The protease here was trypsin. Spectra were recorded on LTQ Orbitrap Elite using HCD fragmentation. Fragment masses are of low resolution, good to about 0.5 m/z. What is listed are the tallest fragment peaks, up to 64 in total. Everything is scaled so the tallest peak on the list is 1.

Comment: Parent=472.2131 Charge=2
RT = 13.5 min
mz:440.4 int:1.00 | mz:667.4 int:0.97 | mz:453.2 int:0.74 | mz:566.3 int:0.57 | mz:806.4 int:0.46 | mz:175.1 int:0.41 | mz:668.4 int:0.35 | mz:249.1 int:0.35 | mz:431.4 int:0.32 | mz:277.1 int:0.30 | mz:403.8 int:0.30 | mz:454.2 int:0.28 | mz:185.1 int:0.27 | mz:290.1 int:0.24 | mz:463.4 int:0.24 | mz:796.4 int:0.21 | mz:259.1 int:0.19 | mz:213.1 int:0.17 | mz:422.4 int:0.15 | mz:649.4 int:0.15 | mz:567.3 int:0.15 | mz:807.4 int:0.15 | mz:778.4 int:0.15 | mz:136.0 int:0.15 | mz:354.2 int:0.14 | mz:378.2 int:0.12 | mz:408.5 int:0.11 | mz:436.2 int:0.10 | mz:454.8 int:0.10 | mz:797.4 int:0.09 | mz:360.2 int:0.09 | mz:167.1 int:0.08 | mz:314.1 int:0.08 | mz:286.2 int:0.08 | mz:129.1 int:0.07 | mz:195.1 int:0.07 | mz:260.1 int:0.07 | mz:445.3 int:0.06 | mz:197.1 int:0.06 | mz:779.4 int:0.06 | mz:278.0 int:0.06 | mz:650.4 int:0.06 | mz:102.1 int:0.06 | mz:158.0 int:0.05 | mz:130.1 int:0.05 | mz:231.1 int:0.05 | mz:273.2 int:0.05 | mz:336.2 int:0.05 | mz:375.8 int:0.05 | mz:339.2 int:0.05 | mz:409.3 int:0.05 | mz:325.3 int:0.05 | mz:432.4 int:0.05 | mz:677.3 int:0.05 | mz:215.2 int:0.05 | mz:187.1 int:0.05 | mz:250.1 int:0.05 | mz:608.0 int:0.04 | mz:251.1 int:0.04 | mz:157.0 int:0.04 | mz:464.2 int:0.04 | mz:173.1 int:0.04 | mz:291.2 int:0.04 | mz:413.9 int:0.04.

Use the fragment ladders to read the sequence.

The precursor has m/z 472.2131 and charge 2+, which gives a neutral mass of 942.412 Da.

y ions, from the C-terminus, starting at water plus a proton (19.018):
y1 175.1: +156.1 = R
y2 290.1: +115.0 = D
y3 453.2: +163.1 = Y
y4 566.3: +113.1 = L/I
y5 667.4: +101.1 = T
y6 796.4: +129.0 = E
Remaining mass between the last y ion and MH+: 147.0 = maybe F, or M(+15.99)

Take a proton (1.007) as the start and read the b series from the N-terminus:
b2 277.1: +276.1 = a gap consistent with E + F, or E + M(+15.99), or L/I + Y
b3 378.2: +101.1 = T

That gives [147.0]ETLYDR; these steps do not settle the rest. Leu and Ile weigh the same, so both are written L.

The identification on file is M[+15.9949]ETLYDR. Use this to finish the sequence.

M[+15.9949] accounts for the 147.0 gap (calc. 147.035).
The peptide's calculated mass is 942.412 Da.

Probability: 0.99
Peak identities:
136.0: Imm-Y
158.0: y1-NH3
175.1: y1
249.1: a2
259.1: b2-H2O
273.2: y2-NH3
277.1: b2
290.1: y2
360.2: b3-H2O
378.2: b3
436.2: y3-NH3
453.2: y3
454.2: y3 iso1
463.4: precursor-H2O 2+
566.3: y4
567.3: y4 iso1
649.4: y5-H2O
667.4: y5
668.4: y5 iso1
778.4: y6-H2O
796.4: y6
797.4: y6 iso1